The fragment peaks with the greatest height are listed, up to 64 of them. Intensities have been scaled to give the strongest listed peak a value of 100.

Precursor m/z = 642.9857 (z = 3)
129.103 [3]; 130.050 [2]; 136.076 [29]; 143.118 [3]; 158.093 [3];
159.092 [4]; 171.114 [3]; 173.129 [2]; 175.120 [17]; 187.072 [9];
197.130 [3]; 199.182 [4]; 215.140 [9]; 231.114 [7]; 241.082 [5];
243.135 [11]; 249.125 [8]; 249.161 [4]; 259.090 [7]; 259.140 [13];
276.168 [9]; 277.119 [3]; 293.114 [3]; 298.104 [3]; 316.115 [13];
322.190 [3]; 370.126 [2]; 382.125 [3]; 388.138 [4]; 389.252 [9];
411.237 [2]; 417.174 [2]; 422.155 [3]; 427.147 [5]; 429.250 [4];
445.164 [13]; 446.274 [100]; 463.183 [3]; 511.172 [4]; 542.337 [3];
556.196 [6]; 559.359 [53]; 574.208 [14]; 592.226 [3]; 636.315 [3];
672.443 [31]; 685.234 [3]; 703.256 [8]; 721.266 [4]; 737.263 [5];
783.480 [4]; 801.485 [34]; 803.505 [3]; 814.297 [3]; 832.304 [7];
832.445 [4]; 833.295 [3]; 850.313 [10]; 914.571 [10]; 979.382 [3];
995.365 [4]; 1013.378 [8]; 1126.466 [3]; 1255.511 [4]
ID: EFEGEEEYLEILGITR
Certainty: very strong, 99%
Mods: none; Elemental formula: C86H131N19O31; Precursor error: +4.9 ppm; Backbone bonds with an ion: 13 of 15; From protein: Limbic system-associated membrane protein (LSAMP, Q13449); Protein's organism: Homo sapiens; Residues whose order the peaks leave open: E1-F2, E3-G4
Peak annotations: y1 (175.12); y2 (276.17); y3 (389.25); y4 (446.27); y5 (559.36); y6 (672.44); y7 (801.49); y8 (914.57); b2 (277.12); b4 (463.18); b5 (592.23); b6 (721.27); b7 (850.31); b8 (1013.38); b9 (1126.47); b10 (1255.51); y1-NH3 (158.09); y2-NH3 (259.14); y4-NH3 (429.25); y5-NH3 (542.34); y7-H2O (783.48); b6-H2O (703.26); b7-H2O (832.30); b8-H2O (995.37); a2 (249.13); LG-CO internal (143.12); LG internal (171.11); EG internal (187.07); IT-H2O internal (197.13); IT internal (215.14); LE internal (243.14); EY internal (293.11); EGE-H2O internal (298.10); EGE internal (316.12); EEE-H2O internal (370.13); EEE internal (388.14); EEY internal (422.16); imm(Y) (136.08)

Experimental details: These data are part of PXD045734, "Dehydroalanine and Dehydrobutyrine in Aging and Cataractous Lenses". The sample comes from Homo sapiens. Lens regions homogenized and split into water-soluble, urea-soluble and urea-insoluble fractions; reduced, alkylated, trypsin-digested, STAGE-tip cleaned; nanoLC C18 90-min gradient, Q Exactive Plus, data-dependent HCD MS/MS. Sample details: material: lens fiber cells; extract: urea-insoluble fraction. Proteins were digested with trypsin. Fragmentation was carried out by HCD.